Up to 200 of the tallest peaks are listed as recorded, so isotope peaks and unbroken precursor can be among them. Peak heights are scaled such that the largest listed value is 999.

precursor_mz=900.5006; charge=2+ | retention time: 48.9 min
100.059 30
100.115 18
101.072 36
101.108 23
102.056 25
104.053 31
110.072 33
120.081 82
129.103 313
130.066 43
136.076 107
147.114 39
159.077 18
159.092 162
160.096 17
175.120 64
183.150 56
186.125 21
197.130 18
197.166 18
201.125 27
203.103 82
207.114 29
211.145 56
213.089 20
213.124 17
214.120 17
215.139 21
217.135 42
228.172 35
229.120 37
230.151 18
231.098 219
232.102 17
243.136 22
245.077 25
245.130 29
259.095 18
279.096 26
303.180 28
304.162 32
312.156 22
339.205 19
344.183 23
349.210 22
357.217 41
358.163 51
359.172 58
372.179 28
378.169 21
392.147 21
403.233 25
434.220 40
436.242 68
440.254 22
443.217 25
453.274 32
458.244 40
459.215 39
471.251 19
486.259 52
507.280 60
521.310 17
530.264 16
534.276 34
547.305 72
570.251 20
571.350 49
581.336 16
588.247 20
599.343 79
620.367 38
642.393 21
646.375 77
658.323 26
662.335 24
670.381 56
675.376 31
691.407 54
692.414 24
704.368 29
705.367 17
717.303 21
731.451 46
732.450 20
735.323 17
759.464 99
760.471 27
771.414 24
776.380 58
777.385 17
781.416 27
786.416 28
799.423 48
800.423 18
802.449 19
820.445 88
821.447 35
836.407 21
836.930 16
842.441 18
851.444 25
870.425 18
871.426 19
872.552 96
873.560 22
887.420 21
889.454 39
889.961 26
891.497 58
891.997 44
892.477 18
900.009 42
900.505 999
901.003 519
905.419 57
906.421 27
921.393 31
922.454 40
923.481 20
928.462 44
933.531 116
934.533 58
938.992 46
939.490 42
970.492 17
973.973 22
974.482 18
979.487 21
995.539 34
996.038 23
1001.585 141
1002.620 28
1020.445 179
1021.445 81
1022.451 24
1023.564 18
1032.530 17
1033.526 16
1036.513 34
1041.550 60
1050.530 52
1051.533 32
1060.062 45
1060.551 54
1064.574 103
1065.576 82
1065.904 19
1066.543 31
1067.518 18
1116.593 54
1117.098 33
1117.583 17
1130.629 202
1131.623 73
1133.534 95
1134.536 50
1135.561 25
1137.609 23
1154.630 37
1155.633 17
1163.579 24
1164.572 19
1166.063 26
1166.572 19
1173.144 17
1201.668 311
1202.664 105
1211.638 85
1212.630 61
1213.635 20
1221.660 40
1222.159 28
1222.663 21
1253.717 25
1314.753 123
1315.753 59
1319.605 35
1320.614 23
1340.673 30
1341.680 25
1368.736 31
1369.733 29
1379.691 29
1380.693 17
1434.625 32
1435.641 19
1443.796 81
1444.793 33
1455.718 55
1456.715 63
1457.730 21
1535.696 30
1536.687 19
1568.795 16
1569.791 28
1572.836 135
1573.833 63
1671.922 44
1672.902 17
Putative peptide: KVEELAEEIIVLMGAR
Estimated confidence: 90%
Mods: none | Monoisotopic mass: 1798.9863 Da | Mass error: +0.2 ppm | Bond coverage: 14 of 15 | Protein match: CBS domain Related protein (MMP0420, Q6M051) | Taxon: Methanococcus maripaludis | Precursor neutral mass: 1798.987 Da | Order taken from the database: G14-A15
Peaks accounted for: 101.108 (a1); 102.056 (imm(E)); 104.053 (imm(M)); 175.120 (y1); 211.145 (b2-NH3); 228.172 (b2); 303.180 (y3); 339.205 (b3-H2O); 357.217 (b3); 358.163 (VEE internal); 372.179 (EEL internal); 434.220 (y4); 443.217 (EELA internal); 471.251 (VEEL internal); 486.259 (b4); 547.305 (y5); 571.350 (a5); 581.336 (b5-H2O); 599.343 (b5); 646.375 (y6); 670.381 (b6); 759.464 (y7); 760.471 (y7+i); 781.416 (b7-H2O); 799.423 (b7); 800.423 (b7+i); 872.552 (y8); 873.560 (y8+i); 891.497 (parent-H2O(2+)); 891.997 (parent-H2O(2+)+i); 900.505 (parent(2+)); 901.003 (parent(2+)+i); 928.462 (b8); 1001.585 (y9); 1041.550 (b9); 1130.629 (y10); 1131.623 (y10+i); 1137.609 (b10-NH3); 1154.630 (b10); 1155.633 (b10+i); 1201.668 (y11); 1202.664 (y11+i); 1253.717 (b11); 1314.753 (y12); 1315.753 (y12+i); 1443.796 (y13); 1444.793 (y13+i); 1572.836 (y14); 1573.833 (y14+i); 1671.922 (y15)

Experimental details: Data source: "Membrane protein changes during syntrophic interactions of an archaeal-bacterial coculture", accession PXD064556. The study covers Nitratidesulfovibrio vulgaris str. Hildenborough and Methanococcus maripaludis S2. Recorded for this sample: material: whole cells; medium: CCMA medium, anaerobic, 37 °C; time: stationary phase. Proteolysis: trypsin. For these measurements the instrument was Orbitrap Exploris 480 and fragmentation was done by HCD.